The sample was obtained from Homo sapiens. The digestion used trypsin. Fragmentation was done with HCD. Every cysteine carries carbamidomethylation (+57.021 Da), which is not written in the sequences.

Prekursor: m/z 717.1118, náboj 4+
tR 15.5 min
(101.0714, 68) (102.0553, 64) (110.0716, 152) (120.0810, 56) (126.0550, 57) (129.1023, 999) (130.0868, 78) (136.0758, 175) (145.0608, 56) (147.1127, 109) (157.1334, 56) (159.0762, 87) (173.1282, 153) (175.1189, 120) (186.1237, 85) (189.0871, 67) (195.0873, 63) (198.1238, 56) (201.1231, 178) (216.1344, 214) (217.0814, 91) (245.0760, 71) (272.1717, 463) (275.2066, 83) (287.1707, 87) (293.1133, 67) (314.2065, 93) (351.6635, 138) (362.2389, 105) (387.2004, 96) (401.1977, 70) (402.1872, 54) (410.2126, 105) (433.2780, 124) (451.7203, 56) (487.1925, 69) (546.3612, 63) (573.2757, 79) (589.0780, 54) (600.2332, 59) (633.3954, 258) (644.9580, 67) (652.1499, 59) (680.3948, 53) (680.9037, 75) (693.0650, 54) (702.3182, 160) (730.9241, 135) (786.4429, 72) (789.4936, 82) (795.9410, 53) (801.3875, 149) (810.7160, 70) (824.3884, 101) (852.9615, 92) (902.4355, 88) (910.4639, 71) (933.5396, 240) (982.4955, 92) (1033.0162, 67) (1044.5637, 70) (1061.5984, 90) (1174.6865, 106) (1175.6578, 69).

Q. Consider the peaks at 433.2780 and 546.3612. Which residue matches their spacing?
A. Delta = 113.0832; match: leucine or isoleucine (L/I) (residue mass 113.0841).

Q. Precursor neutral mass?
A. It comes to 2864.418 Da, via (m/z − 1.00728) × 4.

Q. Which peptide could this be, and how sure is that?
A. SKGHYEVTGSDDETGKLQGSGVSLASKK [99%]

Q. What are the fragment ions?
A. immonium Q = 101.0714 | immonium E = 102.0553 | immonium H = 110.0716 | y(1)-H2O = 129.1023 | y(1)-NH3 = 130.0868 | immonium Y = 136.0758 | int(GS) = 145.0608 | y(1) = 147.1127 | int(TG) = 159.0762 | int(VT-CO) = 173.1282 | int(KG) = 186.1237 | int(GH) = 195.0873 | b(2)-H2O = 198.1238 | int(VT) = 201.1231 | b(2) = 216.1344 | int(DE-CO) = 217.0814 | int(DE) = 245.0760 | y(2) = 275.2066 | int(TGK) = 287.1707 | int(YE) = 293.1133 | b(6)(2+) = 351.6635 | y(3) = 362.2389 | b(7)(2+) = 401.1977 | b(4) = 410.2126 | y(4) = 433.2780 | b(8)(2+) = 451.7203 | int(GHYE) = 487.1925 | y(5) = 546.3612 | b(5) = 573.2757 | y(6) = 633.3954 | b(18)(3+) = 644.9580 | y(14)(2+) = 680.3948 | b(6) = 702.3182 | y(15)(2+) = 730.9241 | y(16)-H2O(2+) = 786.4429 | y(8) = 789.4936 | b(7) = 801.3875 | y(17)(2+) = 852.9615 | b(8) = 902.4355 | y(18)(2+) = 910.4639 | y(10) = 933.5396 | y(20)(2+) = 982.4955 | y(21)(2+) = 1033.0162 | y(11)-NH3 = 1044.5637 | y(11) = 1061.5984 | y(12) = 1174.6865

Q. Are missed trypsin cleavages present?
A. Uncut after K2, K16 and K27; total 3.

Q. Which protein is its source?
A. Neuroblast differentiation-associated protein AHNAK (AHNAK, Q09666), residues 5832 to 5859.